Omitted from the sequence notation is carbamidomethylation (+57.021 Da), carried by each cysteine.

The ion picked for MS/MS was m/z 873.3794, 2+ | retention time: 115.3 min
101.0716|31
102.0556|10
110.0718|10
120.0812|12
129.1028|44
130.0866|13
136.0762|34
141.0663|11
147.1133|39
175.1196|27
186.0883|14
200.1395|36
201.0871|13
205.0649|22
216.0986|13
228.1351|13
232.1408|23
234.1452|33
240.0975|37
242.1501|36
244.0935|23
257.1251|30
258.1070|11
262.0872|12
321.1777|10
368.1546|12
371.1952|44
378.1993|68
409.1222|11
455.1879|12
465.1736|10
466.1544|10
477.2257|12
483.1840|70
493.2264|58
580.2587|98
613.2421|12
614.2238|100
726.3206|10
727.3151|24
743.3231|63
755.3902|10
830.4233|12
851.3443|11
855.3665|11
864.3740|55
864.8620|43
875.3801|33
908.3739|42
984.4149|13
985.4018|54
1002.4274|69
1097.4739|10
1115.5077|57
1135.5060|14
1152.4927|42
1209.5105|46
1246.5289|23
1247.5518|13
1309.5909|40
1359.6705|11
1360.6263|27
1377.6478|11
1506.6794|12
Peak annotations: a1 101.0716; immonium E 102.0556; y1-H2O 129.1028; y1-NH3 130.0866; immonium Y 136.0762; y1 147.1133; b2 186.0883; internal AE 201.0871; internal EN-CO 216.0986; y2 234.1452; b3-NH3 240.0975; internal IQ 242.1501; internal EN 244.0935; b3 257.1251; internal GAE 258.1070; y3 321.1777; b4-H2O 368.1546; y4 378.1993; b5-NH3 483.1840; y5 493.2264; y6 580.2587; b6-H2O 613.2421; b6-NH3 614.2238; b7-H2O 726.3206; b7-NH3 727.3151; y7 743.3231; b8-NH3 855.3665; precursor-H2O 2+ 864.3740; precursor-NH3 2+ 864.8620; y9-H2O 984.4149; y9-NH3 985.4018; y9 1002.4274; y10 1115.5077
Hits:
  QGAENMIQMYSN[+0.9840]GSSK (prob. 99%)
Elemental formula: C70H112N20O28S2; Calculated monoisotopic mass: 1744.7396 Da; Intensity explained: 66%; Source protein: Serine/threonine-protein kinase N2 (PKN2, Q16513); Residues: 153-168; Organism: Homo sapiens; Neutral mass: 1744.744 Da

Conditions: Species sampled: Homo sapiens. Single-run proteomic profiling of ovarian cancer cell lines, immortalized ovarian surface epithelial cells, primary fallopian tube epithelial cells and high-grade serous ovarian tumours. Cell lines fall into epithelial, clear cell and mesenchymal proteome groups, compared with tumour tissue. Recorded for this sample: material: cell line; strain: IGROV1CP. The sample was digested using trypsin. Fragmentation method: HCD.